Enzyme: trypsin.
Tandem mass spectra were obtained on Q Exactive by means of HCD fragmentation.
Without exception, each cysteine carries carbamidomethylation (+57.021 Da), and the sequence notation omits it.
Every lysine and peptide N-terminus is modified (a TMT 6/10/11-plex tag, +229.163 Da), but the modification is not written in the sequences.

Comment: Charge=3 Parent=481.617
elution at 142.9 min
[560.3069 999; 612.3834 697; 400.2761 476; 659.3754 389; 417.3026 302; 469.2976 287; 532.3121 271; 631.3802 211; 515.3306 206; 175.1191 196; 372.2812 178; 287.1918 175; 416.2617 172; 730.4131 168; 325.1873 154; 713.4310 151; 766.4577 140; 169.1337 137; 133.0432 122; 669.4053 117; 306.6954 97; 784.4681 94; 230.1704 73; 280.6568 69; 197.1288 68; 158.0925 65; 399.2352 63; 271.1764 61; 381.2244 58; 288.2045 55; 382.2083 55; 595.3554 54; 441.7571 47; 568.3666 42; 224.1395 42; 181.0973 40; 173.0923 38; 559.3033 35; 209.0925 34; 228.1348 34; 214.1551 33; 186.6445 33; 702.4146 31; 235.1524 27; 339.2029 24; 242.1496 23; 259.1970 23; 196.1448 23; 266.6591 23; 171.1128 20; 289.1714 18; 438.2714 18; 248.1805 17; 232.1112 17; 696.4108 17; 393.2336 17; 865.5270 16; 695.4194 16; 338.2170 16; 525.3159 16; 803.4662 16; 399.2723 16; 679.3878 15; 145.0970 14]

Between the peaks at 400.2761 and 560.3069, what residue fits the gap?
It works out to 160.0308, which fits cysteine (C) with carbamidomethylation (residue mass 160.0306).

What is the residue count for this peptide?
11 residues.

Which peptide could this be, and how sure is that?
  GLCVATPVQLR	99%

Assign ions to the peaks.
Imm-C(cam) = 133.0432; int AT-CO = 145.0970; y1-NH3 = 158.0925; int PV-CO = 169.1337; int VA = 171.1128; int AT = 173.0923; y1 = 175.1191; int PV = 197.1288; int QL-CO = 214.1551; int VQ = 228.1348; tag ion = 230.1704; int QL = 242.1496; a1 = 259.1970; y2-NH3 = 271.1764; b1 = 287.1918; y2 = 288.2045; y5++ = 306.6954; int PVQ = 325.1873; a2 = 372.2812; y3-NH3 = 399.2352; b2 = 400.2761; y3 = 416.2617; int PVQL = 438.2714; y4 = 515.3306; a3 = 532.3121; b3 = 560.3069; y5-NH3 = 595.3554; y5 = 612.3834; a4 = 631.3802; b4 = 659.3754; y6-H2O = 695.4194; y6-NH3 = 696.4108; a5 = 702.4146; y6 = 713.4310; b5 = 730.4131; y7-H2O = 766.4577; y7 = 784.4681; y8-H2O = 865.5270

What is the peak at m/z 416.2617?
Ion: y3. m/z: 416.2617. Corresponds to the last 3 residues (QLR), charge 1+.

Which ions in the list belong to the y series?
y1, y2, y3, y4, y5, y6 and y7.

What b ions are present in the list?
b1, b2, b3, b4 and b5.

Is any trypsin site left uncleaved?
No.